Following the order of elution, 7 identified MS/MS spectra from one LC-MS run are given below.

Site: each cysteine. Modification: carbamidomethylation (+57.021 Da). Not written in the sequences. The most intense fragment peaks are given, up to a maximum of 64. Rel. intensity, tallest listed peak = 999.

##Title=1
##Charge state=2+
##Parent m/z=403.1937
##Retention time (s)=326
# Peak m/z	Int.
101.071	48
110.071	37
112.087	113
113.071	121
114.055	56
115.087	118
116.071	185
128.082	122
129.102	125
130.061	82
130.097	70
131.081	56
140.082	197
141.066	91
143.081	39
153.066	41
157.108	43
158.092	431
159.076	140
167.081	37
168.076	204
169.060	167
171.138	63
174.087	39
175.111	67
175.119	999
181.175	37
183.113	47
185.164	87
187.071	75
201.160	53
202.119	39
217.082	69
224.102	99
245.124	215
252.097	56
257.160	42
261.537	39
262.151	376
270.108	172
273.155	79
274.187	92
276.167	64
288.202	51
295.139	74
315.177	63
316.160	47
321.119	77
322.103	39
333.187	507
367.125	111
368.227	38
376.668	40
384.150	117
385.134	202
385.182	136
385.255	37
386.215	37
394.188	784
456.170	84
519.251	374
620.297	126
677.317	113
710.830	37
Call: QGTDAASR
Confidence: high
Also possible: none found
Modifications: none; Mass error: +0.3 ppm; From protein: Bm14711 (bma-unc-60, A0A0J9XNC8); Organism: Brugia malayi; Neutral mass: 804.373 Da
Ions assigned: 101.071: a1; 112.087: imm R-NH3; 115.087: int AA-CO; 131.081: int GT-CO; 141.066: int GT-H2O; 143.081: int AA; 157.108: y1-H2O; 158.092: a2; 159.076: int GT; 168.076: b2-H2O; 169.060: b2-NH3; 175.119: y1; 187.071: int DA; 217.082: int TD; 245.124: y2-NH3; 262.151: y2; 270.108: b3-NH3; 315.177: y3-H2O; 316.160: y3-NH3; 333.187: y3; 384.150: b4-H2O; 385.134: b4-NH3; 386.215: y4-H2O; 394.188: precursor-H2O++; 456.170: b5-NH3; 519.251: y5; 620.297: y6; 677.317: y7

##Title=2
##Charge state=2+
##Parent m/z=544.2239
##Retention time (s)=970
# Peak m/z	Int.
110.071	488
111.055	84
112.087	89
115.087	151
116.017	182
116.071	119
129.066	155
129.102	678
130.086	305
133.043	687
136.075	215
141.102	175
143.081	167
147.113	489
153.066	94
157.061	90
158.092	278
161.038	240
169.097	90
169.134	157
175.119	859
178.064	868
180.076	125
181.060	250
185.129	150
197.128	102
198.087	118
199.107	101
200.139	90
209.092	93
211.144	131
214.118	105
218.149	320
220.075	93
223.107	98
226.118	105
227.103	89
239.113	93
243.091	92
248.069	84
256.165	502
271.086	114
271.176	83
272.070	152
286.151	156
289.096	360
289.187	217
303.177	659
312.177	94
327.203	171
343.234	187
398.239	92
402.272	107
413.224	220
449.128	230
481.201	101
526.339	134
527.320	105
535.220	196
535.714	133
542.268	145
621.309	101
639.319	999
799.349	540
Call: CQCPETHR
Confidence: high
Also possible: none found
Modifications: only the fixed ones; Mass error: -0.2 ppm; From protein: EGF-like domain containing protein (Bma-mup-4, A0A4E9F8X6); Organism: Brugia malayi; Neutral mass: 1086.433 Da
Ions assigned: 110.071: imm H; 112.087: imm R-NH3; 133.043: a1; 158.092: y1-NH3; 175.119: y1; 271.086: b2-H2O; 272.070: b2-NH3; 289.096: b2; 312.177: y2; 413.224: y3; 449.128: b3; 535.220: precursor-H2O++; 535.714: precursor-NH3++; 542.268: y4; 621.309: y5-H2O; 639.319: y5; 799.349: y6

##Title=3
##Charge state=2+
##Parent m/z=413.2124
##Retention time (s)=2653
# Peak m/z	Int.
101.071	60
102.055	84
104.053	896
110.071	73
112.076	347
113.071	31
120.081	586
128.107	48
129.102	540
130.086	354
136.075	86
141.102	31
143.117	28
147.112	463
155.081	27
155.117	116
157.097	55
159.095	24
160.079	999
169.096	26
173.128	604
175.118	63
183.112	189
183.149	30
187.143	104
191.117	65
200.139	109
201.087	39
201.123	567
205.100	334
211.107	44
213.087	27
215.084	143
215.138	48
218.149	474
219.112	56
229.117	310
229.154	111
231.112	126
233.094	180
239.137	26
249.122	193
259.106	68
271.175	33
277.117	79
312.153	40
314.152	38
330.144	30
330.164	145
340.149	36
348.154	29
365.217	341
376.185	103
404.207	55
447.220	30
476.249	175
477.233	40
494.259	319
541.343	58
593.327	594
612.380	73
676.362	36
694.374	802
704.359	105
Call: MTVEFAK
Confidence: high
Also possible: none found
Modifications: none; Mass error: +0.0 ppm; From protein: Glutamate dehydrogenase (bma-gdh-1.2, A0A0K0JY49); Organism: Brugia malayi; Neutral mass: 824.410 Da
Ions assigned: 102.055: imm E; 104.053: imm M; 120.081: imm F; 129.102: y1-H2O; 130.086: y1-NH3; 147.112: y1; 191.117: int FA-CO; 200.139: y2-H2O; 201.123: y2-NH3; 205.100: a2; 211.107: int VE-H2O; 215.084: b2-H2O; 218.149: y2; 219.112: int FA; 229.117: int VE; 233.094: b2; 249.122: int EF-CO; 259.106: int EF-H2O; 277.117: int EF; 312.153: int TVE-H2O; 314.152: b3-H2O; 330.144: int EFA-H2O; 330.164: int TVE; 348.154: int EFA; 365.217: y3; 376.185: int VEF; 404.207: precursor-H2O++; 447.220: int VEFA; 476.249: y4-H2O; 477.233: y4-NH3; 494.259: y4; 593.327: y5; 676.362: y6-H2O; 694.374: y6

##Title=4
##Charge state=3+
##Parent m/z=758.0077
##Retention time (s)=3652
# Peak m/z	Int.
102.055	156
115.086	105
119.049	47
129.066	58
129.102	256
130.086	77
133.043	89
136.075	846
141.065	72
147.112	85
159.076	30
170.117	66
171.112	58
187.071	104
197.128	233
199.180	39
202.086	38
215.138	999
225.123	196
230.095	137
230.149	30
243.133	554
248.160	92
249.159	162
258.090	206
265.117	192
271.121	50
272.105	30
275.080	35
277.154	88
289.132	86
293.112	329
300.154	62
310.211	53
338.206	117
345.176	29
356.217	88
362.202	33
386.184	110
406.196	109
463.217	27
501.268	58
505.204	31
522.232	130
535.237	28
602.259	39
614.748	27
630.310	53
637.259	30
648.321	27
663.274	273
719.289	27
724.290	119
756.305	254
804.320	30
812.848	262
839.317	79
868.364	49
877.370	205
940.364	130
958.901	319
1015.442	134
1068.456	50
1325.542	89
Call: ELIYELGEPCKTDSDCNTK
Confidence: high
Also possible: none found
Modifications: only the fixed ones; Mass error: -1.0 ppm; Neutral mass: 2271.001 Da
Ions assigned: 102.055: a1; 129.102: y1-H2O; 130.086: y1-NH3; 133.043: imm C(cam); 136.075: imm Y; 147.112: y1; 159.076: int GE-CO; 171.112: int LG; 187.071: int GE; 215.138: a2; 225.123: b2-H2O; 230.095: int PC-CO; 230.149: y2-H2O; 243.133: b2; 248.160: y2; 249.159: int IY-CO; 258.090: int PC; 265.117: int YE-CO; 275.080: int CN; 277.154: int IY; 289.132: int CK; 293.112: int YE; 300.154: int ELG; 338.206: b3-H2O; 345.176: y3-NH3; 356.217: b3; 362.202: y3; 386.184: int PCK; 406.196: int IYE; 463.217: int YELG; 501.268: b4-H2O; 505.204: y4-NH3; 522.232: y4; 602.259: int PCKTD; 614.748: y10++; 630.310: b5-H2O; 637.259: y5; 648.321: b5; 663.274: y11++; 719.289: y12-NH3++; 724.290: y6; 756.305: y13++; 812.848: y14++; 839.317: y7; 868.364: y15-H2O++; 877.370: y15++; 940.364: y8; 958.901: y16++; 1015.442: y17++; 1068.456: y9; 1325.542: y11

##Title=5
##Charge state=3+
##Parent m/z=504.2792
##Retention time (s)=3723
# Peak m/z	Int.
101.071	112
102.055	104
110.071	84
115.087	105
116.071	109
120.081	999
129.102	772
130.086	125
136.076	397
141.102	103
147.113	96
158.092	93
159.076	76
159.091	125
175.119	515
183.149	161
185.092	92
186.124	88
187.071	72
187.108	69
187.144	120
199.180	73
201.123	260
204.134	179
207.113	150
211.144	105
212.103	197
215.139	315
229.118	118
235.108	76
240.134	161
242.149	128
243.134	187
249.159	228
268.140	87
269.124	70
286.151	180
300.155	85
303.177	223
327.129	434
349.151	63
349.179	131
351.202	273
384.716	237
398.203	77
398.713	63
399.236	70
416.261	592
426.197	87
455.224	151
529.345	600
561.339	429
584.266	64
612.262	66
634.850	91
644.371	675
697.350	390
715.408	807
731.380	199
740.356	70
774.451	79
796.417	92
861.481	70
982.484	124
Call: LEKPNDVADILQR
Confidence: high
Also possible: none found
Modifications: none; Mass error: +0.4 ppm; Neutral mass: 1509.816 Da
Ions assigned: 101.071: imm Q; 102.055: imm E; 158.092: y1-NH3; 175.119: y1; 215.139: a2; 243.134: b2; 286.151: y2-NH3; 300.155: int ADI; 303.177: y2; 327.129: int PND; 349.179: b6++; 398.713: b7++; 399.236: y3-NH3; 416.261: y3; 426.197: int PNDV; 455.224: int KPND; 529.345: y4; 612.262: int PNDVAD; 634.850: y11++; 644.371: y5; 697.350: b6; 715.408: y6; 796.417: b7; 982.484: b9

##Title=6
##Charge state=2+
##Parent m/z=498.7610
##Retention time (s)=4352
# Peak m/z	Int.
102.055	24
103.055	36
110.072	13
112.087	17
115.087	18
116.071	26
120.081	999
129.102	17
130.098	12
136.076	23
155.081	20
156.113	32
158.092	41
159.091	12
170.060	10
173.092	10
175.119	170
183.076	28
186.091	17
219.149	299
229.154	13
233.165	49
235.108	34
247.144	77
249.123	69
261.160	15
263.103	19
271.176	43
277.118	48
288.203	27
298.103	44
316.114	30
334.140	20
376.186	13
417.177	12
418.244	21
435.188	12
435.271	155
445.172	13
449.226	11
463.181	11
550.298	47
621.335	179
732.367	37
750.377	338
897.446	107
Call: VFEADFLR
Confidence: high
Also possible: none found
Modifications: none; Mass error: -0.2 ppm; From protein: Protein phosphatase PP2A regulatory subunit A (bma-paa-1, A0A0J9XLP4); Organism: Brugia malayi; Neutral mass: 995.507 Da
Ions assigned: 102.055: imm E; 112.087: imm R-NH3; 120.081: imm F; 158.092: y1-NH3; 175.119: y1; 219.149: a2; 233.165: int FL-CO; 235.108: int DF-CO; 247.144: b2; 249.123: int FE-CO; 261.160: int FL; 263.103: int DF; 271.176: y2-NH3; 277.118: int FE; 288.203: y2; 298.103: int EAD-H2O; 316.114: int EAD; 334.140: int ADF; 376.186: b3; 418.244: y3-NH3; 435.271: y3; 449.226: y7++; 463.181: int FEAD; 550.298: y4; 621.335: y5; 732.367: y6-H2O; 750.377: y6; 897.446: y7

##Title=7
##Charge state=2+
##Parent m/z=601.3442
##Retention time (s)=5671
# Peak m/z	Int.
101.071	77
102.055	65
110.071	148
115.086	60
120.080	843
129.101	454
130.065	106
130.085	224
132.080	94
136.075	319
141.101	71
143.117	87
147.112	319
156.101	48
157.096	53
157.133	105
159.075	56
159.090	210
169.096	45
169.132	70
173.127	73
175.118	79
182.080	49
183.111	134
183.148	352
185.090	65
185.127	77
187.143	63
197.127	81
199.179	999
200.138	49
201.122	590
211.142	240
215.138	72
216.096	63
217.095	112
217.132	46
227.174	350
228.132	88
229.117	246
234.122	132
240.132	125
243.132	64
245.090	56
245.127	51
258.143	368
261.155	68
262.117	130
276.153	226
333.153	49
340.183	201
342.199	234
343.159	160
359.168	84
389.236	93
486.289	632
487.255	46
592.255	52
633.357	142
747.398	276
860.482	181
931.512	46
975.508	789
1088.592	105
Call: LLDINFPLEK
Confidence: high
Also possible: none found
Modifications: none; Mass error: -1.3 ppm; From protein: Bm12994 (Bm12994, A0A0I9NC26); Organism: Brugia malayi; Neutral mass: 1200.674 Da
Ions assigned: 102.055: imm E; 120.080: imm F; 129.101: y1-H2O; 130.085: y1-NH3; 147.112: y1; 183.148: int PL-CO; 199.179: a2; 200.138: int IN-CO; 201.122: int LD-CO; 211.142: int PL; 215.138: int LE-CO; 217.132: int FP-CO; 227.174: b2; 228.132: int IN; 229.117: int LD; 234.122: int NF-CO; 243.132: int LE; 245.127: int FP; 258.143: y2-H2O; 262.117: int NF; 276.153: y2; 340.183: int PLE; 342.199: b3; 343.159: int DIN; 359.168: int NFP; 389.236: y3; 486.289: y4; 633.357: y5; 747.398: y6; 860.482: y7; 975.508: y8; 1088.592: y9

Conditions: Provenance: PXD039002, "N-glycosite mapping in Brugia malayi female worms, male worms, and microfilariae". The biological material was derived from Brugia malayi. Sample details: material: microfilariae; time: microfilariae; treatment: PNGase F deglycosylation in 18O water; extract: total tryptic peptides (no enrichment). Enzymatic digestion was performed using trypsin. Precursors were fragmented using HCD; instrument: Q Exactive.